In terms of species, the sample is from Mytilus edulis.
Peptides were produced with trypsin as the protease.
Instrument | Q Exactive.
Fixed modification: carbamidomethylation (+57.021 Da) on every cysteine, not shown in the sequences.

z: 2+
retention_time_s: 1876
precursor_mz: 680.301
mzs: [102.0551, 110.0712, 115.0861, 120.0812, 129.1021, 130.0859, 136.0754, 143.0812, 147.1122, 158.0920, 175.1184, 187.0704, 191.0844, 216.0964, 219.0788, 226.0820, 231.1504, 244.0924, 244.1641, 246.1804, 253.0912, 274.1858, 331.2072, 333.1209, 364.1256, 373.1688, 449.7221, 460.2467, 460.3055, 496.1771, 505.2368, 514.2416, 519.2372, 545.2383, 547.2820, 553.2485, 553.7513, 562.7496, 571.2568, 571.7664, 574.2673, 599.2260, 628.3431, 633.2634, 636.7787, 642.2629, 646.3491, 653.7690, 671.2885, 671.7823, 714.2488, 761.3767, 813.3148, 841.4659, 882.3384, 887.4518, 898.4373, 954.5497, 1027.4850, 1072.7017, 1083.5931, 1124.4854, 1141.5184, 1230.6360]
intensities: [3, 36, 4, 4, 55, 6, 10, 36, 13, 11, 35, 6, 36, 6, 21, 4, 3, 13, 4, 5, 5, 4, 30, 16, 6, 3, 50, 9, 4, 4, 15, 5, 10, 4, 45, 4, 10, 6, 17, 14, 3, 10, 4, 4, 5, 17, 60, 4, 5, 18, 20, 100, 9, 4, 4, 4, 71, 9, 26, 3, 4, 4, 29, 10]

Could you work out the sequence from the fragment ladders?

For the precursor at m/z 680.301 in charge state 2+, the neutral mass is 1358.587 Da.

Start at 19.018 (water plus a proton) and follow the y series from the C-terminus:
y1 175.1184: +156.1006 = R
y2 274.1858: +99.0674 = V
y3 331.2072: +57.0214 = G
y4 460.2467: +129.0395 = E
y5 547.2820: +87.0353 = S
y6 646.3491: +99.0671 = V
y7 761.3767: +115.0276 = D
y8 898.4373: +137.0606 = H
y9 1027.4850: +129.0477 = E
y10 1141.5184: +114.0334 = N
Spacing between the final y ion and MH+: 218.08 = a gap, perhaps A + M(+15.99), or M + S

From a start of one proton (1.007), the b ions read from the N-terminal end:
b2 219.0788: +218.0715 = a gap, perhaps A + M(+15.99), or M + S
b3 333.1209: +114.0421 = N
b5 599.2260: +266.1051 = a gap, perhaps E + H
b6 714.2488: +115.0228 = D
b7 813.3148: +99.0660 = V

Putting the steps together: [gap 218.0715]NEHDVSEGVR. This is not a full sequence.

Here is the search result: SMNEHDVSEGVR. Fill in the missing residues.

- SM: calculated 218.073, observed 218.0715
The whole peptide comes to 1358.588 Da, against 1358.587 measured.

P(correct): 99%
Interpreted peaks:
102.0551  imm. E
110.0712  imm. H
158.0920  y1-NH3
175.1184  y1
187.0704  int EG
191.0844  a2
216.0964  int NE-CO
219.0788  b2
226.0820  int NE-H2O
244.0924  int NE
253.0912  int HD
274.1858  y2
331.2072  y3
333.1209  b3
373.1688  int VSEG
449.7221  y8 2+
460.2467  y4
496.1771  int NEHD
505.2368  y9-H2O 2+
514.2416  y9 2+
547.2820  y5
562.7496  y10-NH3 2+
571.2568  y10 2+
599.2260  b5
628.3431  y6-H2O
636.7787  y11 2+
646.3491  y6
671.2885  precursor-H2O 2+
671.7823  precursor-NH3 2+
714.2488  b6
761.3767  y7
813.3148  b7
882.3384  b8-H2O
898.4373  y8
1027.4850  y9
1124.4854  y10-NH3
1141.5184  y10